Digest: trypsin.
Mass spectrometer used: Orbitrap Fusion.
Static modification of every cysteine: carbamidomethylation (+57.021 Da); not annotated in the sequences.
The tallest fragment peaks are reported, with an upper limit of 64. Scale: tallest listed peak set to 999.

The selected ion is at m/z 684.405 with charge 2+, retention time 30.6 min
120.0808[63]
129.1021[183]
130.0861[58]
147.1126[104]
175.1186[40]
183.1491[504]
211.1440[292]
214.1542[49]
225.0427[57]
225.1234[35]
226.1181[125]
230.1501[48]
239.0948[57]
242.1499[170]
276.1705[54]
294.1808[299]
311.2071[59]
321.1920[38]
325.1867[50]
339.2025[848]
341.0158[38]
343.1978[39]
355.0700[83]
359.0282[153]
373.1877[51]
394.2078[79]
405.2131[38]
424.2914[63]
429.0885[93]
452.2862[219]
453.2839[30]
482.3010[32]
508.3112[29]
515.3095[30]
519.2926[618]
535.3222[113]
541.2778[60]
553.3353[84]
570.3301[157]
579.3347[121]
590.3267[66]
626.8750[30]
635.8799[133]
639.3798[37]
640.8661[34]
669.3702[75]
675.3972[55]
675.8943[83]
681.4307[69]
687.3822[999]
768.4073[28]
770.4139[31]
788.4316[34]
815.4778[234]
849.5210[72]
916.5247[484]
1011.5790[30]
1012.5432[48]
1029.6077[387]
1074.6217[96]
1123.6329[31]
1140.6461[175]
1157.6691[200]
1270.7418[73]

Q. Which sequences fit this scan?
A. PLQLTKPAPQFK [confident]

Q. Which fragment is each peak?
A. 687.3822 -> y6+ | 339.2025 -> b3+ | 519.2926 -> y4+ | 183.1491 -> a2+ | 916.5247 -> y8+ | 1029.6077 -> y9+ | 294.1808 -> y2+ | 211.1440 -> b2+ | 815.4778 -> y7+ | 452.2862 -> b4+ | 1157.6691 -> y10+ | 129.1021 -> y1-H2O+ | 1140.6461 -> y10-NH3+ | 242.1499 -> LQ internal | 570.3301 -> y10-H2O++ | 635.8799 -> y11++ | 226.1181 -> PQ internal | 579.3347 -> y10++ | 535.3222 -> b5-H2O+ | 147.1126 -> y1+ | 1074.6217 -> b10+ | 553.3353 -> b5+ | 675.8943 -> precursor-NH3++ | 394.2078 -> PAPQ internal | 1270.7418 -> y11+ | 849.5210 -> b8+ | 681.4307 -> b6+ | 590.3267 -> y5+ | 120.0808 -> immonium F | 424.2914 -> a4+ | 541.2778 -> PAPQF internal | 311.2071 -> a3+ | 130.0861 -> y1-NH3+ | 675.3972 -> precursor-H2O++ | 276.1705 -> y2-H2O+ | 373.1877 -> PQF internal | 325.1867 -> QLT-H2O internal | 214.1542 -> LQ-CO internal | 230.1501 -> TK internal | 343.1978 -> QLT internal | 405.2131 -> y3-NH3+ | 321.1920 -> b3-H2O+ | 626.8750 -> y11-H2O++ | 515.3095 -> y9++

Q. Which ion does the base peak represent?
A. Identity of m/z 687.3822: y6+ - the last 6 residues (PAPQFK), charge 1+.

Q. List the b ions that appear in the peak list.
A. b2, b3, b4, b5, b6, b8 and b10.

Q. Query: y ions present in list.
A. y1, y2, y4, y5, y6, y7, y8, y9, y10 and y11.

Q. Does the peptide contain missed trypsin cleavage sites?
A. No missed cleavages.